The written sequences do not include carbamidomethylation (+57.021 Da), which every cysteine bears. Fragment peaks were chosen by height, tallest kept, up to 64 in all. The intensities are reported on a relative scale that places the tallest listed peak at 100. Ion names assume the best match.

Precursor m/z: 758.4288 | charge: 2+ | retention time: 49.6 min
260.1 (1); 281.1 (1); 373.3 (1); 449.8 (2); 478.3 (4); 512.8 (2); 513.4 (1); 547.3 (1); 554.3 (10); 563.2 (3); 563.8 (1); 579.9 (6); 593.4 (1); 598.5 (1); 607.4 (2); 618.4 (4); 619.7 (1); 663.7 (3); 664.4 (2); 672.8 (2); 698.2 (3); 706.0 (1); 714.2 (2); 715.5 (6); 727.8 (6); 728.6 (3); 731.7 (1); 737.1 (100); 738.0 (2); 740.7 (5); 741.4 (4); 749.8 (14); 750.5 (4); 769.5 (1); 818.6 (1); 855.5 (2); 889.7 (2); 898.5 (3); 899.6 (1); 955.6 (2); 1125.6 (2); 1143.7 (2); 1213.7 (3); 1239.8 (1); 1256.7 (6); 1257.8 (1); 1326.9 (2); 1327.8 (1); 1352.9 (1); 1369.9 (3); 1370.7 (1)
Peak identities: 749.8 = p-18^2 | 579.9 = y11^2 | 741.4 = a7 | 618.4 = y6 | 478.3 = b9^2 | 698.2 = b6 | 1369.9 = b13 | 898.5 = b8 | 1143.7 = b11 | 899.6 = b8 M+1 | 1370.7 = b13 M+1
Candidates:
  [+43.0058]-KADRIAAEGSTLIK	0.55
  K[+43.0058]ADRIAAEGSTLIK	0.30
The doubt is over which residue is modified.
Organism: Bacillus subtilis
Measured neutral mass: 1514.843 Da

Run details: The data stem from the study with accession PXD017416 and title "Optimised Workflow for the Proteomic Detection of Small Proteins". The sample under study is from Bacillus subtilis subsp. subtilis str. 168. Cells sonicated; optional small-protein enrichment on 8.5 nm pore styrene-divinylbenzene resin; TCEP/iodoacetamide; digestion with trypsin, Lys-C or Arg-C (RapiGest in main experiment); C18 tips; nanoLC C18 20 cm; top20 CID on Orbitrap Elite or top10 HCD on Q Exactive. Sample conditions: strain: 168 trp+; material: cells; extract: Lys-C digest; method: LTQ Orbitrap Elite, CID. The digest was prepared with trypsin. Which fragmentation method? CID. MS2 resolution: low (0.5 m/z tolerance).